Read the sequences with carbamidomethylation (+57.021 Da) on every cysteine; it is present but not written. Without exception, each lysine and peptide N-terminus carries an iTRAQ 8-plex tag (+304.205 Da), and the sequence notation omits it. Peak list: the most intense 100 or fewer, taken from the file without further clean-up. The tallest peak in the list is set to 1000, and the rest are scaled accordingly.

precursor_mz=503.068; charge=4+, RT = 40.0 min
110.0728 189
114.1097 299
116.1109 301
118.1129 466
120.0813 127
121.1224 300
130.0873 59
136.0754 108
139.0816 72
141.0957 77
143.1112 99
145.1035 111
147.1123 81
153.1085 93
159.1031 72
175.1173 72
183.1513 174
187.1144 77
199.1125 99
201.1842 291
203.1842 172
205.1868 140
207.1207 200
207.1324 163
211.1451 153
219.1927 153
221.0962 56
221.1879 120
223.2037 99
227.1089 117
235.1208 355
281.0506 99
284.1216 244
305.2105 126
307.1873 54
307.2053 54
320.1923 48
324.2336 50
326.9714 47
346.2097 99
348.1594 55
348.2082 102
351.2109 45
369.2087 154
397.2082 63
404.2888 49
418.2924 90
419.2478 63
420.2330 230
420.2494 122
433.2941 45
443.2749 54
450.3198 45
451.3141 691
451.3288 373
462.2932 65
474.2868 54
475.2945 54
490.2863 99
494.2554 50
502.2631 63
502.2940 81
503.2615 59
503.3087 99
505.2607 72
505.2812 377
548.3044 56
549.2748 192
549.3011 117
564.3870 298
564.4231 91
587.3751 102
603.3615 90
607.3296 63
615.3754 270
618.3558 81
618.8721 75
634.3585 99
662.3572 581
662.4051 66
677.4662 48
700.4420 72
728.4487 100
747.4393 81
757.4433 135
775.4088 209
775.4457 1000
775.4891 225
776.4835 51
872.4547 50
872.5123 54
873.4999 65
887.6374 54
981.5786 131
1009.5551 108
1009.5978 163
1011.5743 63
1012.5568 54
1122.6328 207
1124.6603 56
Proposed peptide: DELLPHILPLLK
Assignment confidence: 0.99
Could also be: none in contention
Share of listed intensity explained: 39%; Species: Felis catus; Measured neutral mass: 2008.243 Da; Residues the ladder does not order: P9-L11
Ion assignments:
110.0728 H immonium
114.1097 tag reporter
116.1109 tag reporter
118.1129 tag reporter
121.1224 tag reporter
305.2105 cleaved tag
420.2330 b1
451.3141 y1
505.2812 b6++
549.2748 b2
618.3558 b8++
634.3585 a3
662.3572 b3
757.4433 b4-H2O
775.4457 b4
872.5123 b5
887.6374 y5
1009.5551 b6
1122.6328 b7

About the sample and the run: Species sampled: Felis catus. The peptides result from digestion with trypsin. These spectra were measured on TripleTOF 5600.